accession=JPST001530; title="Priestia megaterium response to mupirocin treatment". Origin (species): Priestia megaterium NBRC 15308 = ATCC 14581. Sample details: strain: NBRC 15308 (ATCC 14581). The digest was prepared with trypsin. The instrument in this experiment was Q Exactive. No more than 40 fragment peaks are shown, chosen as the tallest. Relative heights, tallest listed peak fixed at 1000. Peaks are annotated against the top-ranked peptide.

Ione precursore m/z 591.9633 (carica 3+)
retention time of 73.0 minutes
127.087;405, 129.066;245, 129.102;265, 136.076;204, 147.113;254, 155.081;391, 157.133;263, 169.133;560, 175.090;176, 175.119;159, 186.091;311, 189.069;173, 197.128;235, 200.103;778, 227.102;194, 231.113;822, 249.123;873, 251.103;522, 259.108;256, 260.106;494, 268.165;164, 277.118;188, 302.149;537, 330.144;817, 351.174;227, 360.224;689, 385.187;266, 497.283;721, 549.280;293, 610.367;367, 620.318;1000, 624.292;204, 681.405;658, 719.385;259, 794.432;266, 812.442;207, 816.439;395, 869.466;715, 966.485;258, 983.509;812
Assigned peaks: 147.113: y1 +K, 360.224: y4 +GGV, 497.283: y5 +H, 610.367: y6 +L, 681.405: y7 +A, 812.442: y8 +M, 869.466: y9 +G, 983.509: y10 +N, 277.118: b2 +EF, 129.102: y1-H2O, 966.485: y10-NH3, 259.108: b2-H2O, 330.144: b3-H2O, 249.123: a2, 129.066: internal-GA, 189.069: internal-MG, 200.103: internal-GAA, 260.106: internal-AMG, 351.174: internal-HGGV
Top hit: EFAMGAALNGMALHGGVK
Certainty: firm, 99%
Molecular formula: C77H124N22O22S2 | Calculated mass: 1772.8702 Da | Explained intensity: 54% | Cleavages seen: 9 of 17 | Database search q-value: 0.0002 | Source protein: Transketolase (tkt, A0A6H1P080) | Stretches of unproven order: E1-F2, A3-L8, G15-V17